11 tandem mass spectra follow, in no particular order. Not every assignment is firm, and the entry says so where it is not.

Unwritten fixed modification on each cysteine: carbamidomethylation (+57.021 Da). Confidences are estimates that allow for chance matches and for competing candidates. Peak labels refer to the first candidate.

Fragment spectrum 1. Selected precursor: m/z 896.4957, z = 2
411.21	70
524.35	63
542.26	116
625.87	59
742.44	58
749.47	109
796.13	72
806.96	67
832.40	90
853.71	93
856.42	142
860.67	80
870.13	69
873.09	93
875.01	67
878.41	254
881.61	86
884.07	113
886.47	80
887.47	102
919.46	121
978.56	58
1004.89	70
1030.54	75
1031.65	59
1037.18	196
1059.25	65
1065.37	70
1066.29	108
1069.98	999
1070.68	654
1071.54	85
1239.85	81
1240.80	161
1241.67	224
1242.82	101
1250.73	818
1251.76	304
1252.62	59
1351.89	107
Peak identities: 832.40: y8, 919.46: y9, 1066.29: y10, 1250.73: y12, 625.87: y12++, 1351.89: y13, 542.26: b5, 524.35: b5-H2O, 1030.54: b10-NH3, 887.47: precursor-H2O++, 1031.65: b10-NH3 13C, 1251.76: y12 13C
Rank 1: VIDLTPSFSSVVTTAVR, probability 0.90
Mass error: -0.5 ppm
Bonds covered: 5 of 16
Measured neutral mass: 1790.977 Da

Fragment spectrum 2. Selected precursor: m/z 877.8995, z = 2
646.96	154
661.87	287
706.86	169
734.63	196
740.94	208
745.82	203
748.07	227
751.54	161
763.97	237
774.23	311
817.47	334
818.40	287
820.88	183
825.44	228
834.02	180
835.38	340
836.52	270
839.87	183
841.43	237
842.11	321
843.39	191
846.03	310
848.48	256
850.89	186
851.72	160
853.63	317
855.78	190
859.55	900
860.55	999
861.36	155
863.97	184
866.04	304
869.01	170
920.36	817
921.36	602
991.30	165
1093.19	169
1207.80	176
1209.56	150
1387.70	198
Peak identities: 920.36: y8, 991.30: y9, 835.38: b8, 869.01: precursor-H2O++, 921.36: y8 13C
Rank 1: TLDAFDTAPSNM[Oxidation]QEAK, probability 0.60; else anything else, probability 0.40
Measured neutral mass: 1753.784 Da

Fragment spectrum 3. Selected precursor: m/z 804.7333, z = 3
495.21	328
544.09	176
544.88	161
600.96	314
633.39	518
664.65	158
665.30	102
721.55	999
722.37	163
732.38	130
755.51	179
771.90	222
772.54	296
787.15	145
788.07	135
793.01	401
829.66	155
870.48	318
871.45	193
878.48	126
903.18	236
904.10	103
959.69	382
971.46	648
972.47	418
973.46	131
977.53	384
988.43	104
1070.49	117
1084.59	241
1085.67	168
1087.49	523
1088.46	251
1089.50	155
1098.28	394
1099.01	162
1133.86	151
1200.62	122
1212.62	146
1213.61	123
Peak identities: 495.21: y4, 755.51: y6, 870.48: y7, 971.46: y8, 1084.59: y9, 1212.62: y10, 988.43: b9, 1087.49: b10, 1200.62: b11, 600.96: b11++, 665.30: b12++, 721.55: b13++, 771.90: b14++, 829.66: b15++, 903.18: b16++, 959.69: b17++, 1098.28: b19++, 1133.86: b20++, 1070.49: b10-NH3, 871.45: y7 13C, 972.47: y8 13C, 1085.67: y9 13C, 1088.46: b10 13C, 1213.61: y10 13C
Rank 1: NPAYNNQEGVLQLTDFLNYAK, probability 0.90
Mass error: +1.0 ppm
Bonds covered: 11 of 20
Measured neutral mass: 2411.178 Da

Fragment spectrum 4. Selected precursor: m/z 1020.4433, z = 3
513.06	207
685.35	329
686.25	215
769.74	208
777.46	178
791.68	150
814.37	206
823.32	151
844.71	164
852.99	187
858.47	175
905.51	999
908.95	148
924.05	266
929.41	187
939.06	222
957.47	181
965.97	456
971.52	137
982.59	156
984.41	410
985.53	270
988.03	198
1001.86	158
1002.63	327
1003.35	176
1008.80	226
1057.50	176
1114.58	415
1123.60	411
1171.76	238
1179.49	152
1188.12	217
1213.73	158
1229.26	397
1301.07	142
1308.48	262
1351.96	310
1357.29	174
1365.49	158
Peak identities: 685.35: y7, 814.37: y8, 929.41: y9, 1171.76: y21++, 1229.26: y22++, 1308.48: y24++, 1351.96: y25++, 965.97: b17++, 1123.60: b20++, 1188.12: b21++, 1365.49: b25++, 777.46: b14-H2O++
Rank 1: EDISSADDKHEESKDEDEADEPAGEIAK, probability 0.90
Mass error: +2.3 ppm
Bonds covered: 9 of 27
Measured neutral mass: 3058.308 Da

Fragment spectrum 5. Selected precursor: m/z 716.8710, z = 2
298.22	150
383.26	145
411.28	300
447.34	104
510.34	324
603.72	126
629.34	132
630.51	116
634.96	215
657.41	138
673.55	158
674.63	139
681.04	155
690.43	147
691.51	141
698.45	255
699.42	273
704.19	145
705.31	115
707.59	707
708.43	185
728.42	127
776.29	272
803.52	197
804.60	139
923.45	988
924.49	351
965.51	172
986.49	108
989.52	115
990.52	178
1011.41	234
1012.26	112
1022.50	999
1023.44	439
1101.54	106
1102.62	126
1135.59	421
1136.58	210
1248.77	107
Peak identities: 447.34: y4, 776.29: y7, 923.45: y8, 1022.50: y9, 1135.59: y10, 1248.77: y11, 673.55: y12++, 298.22: b3, 411.28: b4, 510.34: b5, 657.41: b6, 986.49: b9, 1101.54: b10, 383.26: a4, 707.59: precursor-H2O++, 924.49: y8 13C, 1023.44: y9 13C, 1136.58: y10 13C
Rank 1: SPIIVFDDVDANK, probability 0.99
Mass error: +2.0 ppm
Bonds covered: 8 of 12
Measured neutral mass: 1431.727 Da

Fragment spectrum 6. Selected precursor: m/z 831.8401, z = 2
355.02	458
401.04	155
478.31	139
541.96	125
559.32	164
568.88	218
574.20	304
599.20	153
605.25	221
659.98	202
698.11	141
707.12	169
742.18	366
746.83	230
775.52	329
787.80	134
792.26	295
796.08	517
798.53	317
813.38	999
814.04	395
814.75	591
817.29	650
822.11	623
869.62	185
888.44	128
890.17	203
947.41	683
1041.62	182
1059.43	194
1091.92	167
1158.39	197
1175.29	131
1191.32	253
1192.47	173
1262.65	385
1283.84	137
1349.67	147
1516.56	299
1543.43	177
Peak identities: 574.20: y6, 775.52: y8, 890.17: y9, 947.41: y10, 1191.32: y12, 1262.65: y13, 401.04: b4, 888.44: b9, 1516.56: b16, 1059.43: y11-NH3, 698.11: b7-H2O, 1158.39: b12-H2O, 559.32: a6, 1192.47: y12 13C
Rank 1: EGDVADEGDSNSGPADK, probability 0.90
Mass error: +0.2 ppm
Bonds covered: 7 of 16
Measured neutral mass: 1661.666 Da

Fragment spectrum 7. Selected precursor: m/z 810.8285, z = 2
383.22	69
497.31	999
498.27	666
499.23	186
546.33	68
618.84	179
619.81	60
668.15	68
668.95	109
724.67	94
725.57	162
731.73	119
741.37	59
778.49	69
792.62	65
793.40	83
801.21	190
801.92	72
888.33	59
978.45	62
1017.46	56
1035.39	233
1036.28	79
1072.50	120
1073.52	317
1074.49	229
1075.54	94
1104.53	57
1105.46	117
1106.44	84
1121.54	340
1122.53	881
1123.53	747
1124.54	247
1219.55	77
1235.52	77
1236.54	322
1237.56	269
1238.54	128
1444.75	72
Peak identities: 978.45: y8, 1035.39: y9, 1017.46: y9-H2O, 801.92: precursor-H2O++, 1036.28: y9 13C
Rank 1: EDLDLGGDDEEEER, probability 0.60; else anything else, probability 0.40
Measured neutral mass: 1619.642 Da

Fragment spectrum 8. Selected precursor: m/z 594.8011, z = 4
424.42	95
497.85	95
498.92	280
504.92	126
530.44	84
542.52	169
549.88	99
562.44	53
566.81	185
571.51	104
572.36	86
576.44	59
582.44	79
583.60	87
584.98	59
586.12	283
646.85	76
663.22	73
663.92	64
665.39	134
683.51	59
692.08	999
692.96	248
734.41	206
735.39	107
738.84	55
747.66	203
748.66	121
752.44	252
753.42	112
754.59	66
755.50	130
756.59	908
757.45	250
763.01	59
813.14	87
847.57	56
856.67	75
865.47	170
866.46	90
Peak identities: 549.88: y9++, 692.08: y12++, 756.59: y13++, 504.92: y13+++, 813.14: y14++, 542.52: y14+++, 856.67: y15++, 571.51: y15+++, 646.85: y17+++, 665.39: b6, 752.44: b7, 865.47: b8, 583.60: b11++, 734.41: b7-H2O, 735.39: b7-H2O 13C, 753.42: b7 13C, 866.46: b8 13C
Rank 1: IPLDPESLEGNLNDHTHSFLK, probability 0.90
Mass error: -0.2 ppm
Bonds covered: 7 of 20
Measured neutral mass: 2375.175 Da

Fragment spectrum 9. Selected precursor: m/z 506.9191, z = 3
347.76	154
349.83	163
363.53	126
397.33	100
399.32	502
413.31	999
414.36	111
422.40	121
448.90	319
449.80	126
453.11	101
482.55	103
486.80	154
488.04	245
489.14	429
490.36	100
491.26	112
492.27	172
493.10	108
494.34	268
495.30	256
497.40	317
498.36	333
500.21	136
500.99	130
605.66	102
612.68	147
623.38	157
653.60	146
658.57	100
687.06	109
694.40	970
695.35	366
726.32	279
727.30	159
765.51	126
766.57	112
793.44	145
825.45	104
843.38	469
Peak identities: 494.34: y4, 623.38: y5, 694.40: y6, 347.76: y6++, 793.44: y7, 397.33: y7++, 726.32: b5, 825.45: b6, 413.31: b6++, 448.90: b7++, 605.66: b10++, 687.06: b11++, 695.35: y6 13C, 727.30: b5 13C
Rank 1: DRFCFVAEALYK, probability 0.99
Mass error: +1.2 ppm
Bonds covered: 6 of 11
Measured neutral mass: 1517.735 Da

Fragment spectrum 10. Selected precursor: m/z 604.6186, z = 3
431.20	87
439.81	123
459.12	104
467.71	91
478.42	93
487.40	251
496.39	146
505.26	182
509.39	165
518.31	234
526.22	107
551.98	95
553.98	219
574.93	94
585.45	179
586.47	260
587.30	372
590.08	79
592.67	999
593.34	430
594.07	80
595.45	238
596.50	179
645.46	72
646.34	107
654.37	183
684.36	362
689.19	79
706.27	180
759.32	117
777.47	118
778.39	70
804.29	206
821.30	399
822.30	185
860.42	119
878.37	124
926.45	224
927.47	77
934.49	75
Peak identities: 505.26: y4, 706.27: y6, 821.30: y7, 934.49: y8, 467.71: y8++, 574.93: y10++, 777.47: b7, 878.37: b8, 439.81: b8++, 496.39: b9++, 553.98: b10++, 654.37: b12++, 804.29: y7-NH3, 759.32: b7-H2O, 860.42: b8-H2O, 645.46: b12-H2O++, 518.31: y9++ or b5-NH3, 822.30: y7 13C
Rank 1: EKGGYEITIDNSSENR, probability 0.90
Mass error: +0.4 ppm
Bonds covered: 6 of 15
Measured neutral mass: 1810.834 Da

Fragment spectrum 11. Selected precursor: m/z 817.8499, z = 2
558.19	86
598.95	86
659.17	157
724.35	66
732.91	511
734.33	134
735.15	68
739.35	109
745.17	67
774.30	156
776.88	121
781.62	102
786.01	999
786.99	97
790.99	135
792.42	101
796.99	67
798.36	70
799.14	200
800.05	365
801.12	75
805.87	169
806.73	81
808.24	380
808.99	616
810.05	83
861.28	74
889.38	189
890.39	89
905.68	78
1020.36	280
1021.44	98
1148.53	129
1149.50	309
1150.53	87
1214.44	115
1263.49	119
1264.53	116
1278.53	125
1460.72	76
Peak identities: 558.19: y4, 659.17: y5, 774.30: y6, 889.38: y7, 1020.36: y8, 1149.50: y9, 1278.53: y10, 732.91: y11++, 861.28: b7, 1214.44: b10, 1460.72: b12, 808.99: precursor-H2O++, 890.39: y7 13C, 1021.44: y8 13C, 1150.53: y9 13C
Rank 1: GLWEEMDDTHM[Oxidation]VR, probability 0.99
Mass error: -0.8 ppm
Bonds covered: 10 of 12
Measured neutral mass: 1633.685 Da

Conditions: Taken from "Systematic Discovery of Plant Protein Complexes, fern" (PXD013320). The specimen is from Ceratopteris richardii. Peptides were generated by digestion with trypsin. Mass spectrometer used: Orbitrap Fusion. Fragments were measured at unit resolution, so match them within 0.5 m/z.